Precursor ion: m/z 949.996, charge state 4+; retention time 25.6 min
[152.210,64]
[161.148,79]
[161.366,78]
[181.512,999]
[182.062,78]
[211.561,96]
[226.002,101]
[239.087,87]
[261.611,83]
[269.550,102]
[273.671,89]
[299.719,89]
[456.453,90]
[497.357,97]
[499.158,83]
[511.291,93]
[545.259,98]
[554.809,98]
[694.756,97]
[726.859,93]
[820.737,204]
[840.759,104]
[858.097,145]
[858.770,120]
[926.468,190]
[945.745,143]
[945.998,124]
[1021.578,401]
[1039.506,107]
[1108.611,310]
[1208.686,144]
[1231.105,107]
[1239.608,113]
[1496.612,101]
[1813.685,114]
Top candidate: VATPPSKPAENKDTPDDVVDVEATIVSPAPASLAAPAR
Confidence: toss-up
Peak identities: {"y11++": 511.291, "y12++": 554.809, "parent-NH3++++": 945.745, "parent-NH3++++ isotope": 945.998, "y11": 1021.578, "y12": 1108.611}

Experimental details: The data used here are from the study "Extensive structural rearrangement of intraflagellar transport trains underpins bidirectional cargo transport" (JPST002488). The sample is from Chlamydomonas reinhardtii. Experimental condition: strain: CC-4422 (dhc1b-3, mt+); genotype: dhc1b-3 temperature-sensitive dynein-2 heavy chain mutant; material: cilia; treatment: 34 °C for 10 hours, in situ DSSO cross-linking; medium: Tris-acetate-phosphate (TAP); extract: DSSO cross-linked peptides, size exclusion chromatography fraction; fraction: SEC A4. Cleaved with trypsin. Source instrument: Orbitrap Eclipse.